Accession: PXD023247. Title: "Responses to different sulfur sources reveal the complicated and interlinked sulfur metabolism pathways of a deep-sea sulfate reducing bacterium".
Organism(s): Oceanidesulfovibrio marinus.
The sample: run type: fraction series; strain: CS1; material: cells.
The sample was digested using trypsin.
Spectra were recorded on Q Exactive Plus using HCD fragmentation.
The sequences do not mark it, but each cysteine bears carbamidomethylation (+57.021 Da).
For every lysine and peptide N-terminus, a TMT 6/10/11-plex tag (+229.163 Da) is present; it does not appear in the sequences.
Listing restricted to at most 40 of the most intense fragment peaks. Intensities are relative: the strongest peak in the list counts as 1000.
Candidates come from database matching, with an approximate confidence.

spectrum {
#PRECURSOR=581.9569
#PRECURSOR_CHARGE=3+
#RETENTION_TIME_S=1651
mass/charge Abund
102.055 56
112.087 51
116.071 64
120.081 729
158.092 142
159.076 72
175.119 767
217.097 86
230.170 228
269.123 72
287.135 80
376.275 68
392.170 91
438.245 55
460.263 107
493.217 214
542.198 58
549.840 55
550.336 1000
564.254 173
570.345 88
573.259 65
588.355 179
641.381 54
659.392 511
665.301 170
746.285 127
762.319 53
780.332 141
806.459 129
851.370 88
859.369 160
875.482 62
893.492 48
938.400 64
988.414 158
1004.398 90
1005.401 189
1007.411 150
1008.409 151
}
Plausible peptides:
1) ISGTAFSADTATGCR - confident
Mods: only the fixed ones
Molecular formula: C69[13C]4H119N20[15N]O26S
Precursor mass error: +1.6 ppm
Intensity explained: 59%
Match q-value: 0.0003
Precursor neutral mass: 1742.849 Da
Peptide ends: one end was not made by the enzyme
Stretches of unproven order: I1-T4, G13-C14
Peaks accounted for:
mz,ion
112.09,Imm-R-NH3
120.08,Imm-F
158.09,y(1)-NH3+
159.08,GT internal
175.12,y(1)+
230.17,cleaved tag
392.17,y(3)+
493.22,y(4)+
564.25,y(5)+
570.35,b(4)-H2O+
588.36,b(4)+
641.38,b(5)-H2O+
659.39,b(5)+
665.30,y(6)+
762.32,y(7)-H2O+
780.33,y(7)+
806.46,b(6)+
851.37,y(8)+
875.48,b(7)-H2O+
893.49,b(7)+
938.40,y(9)+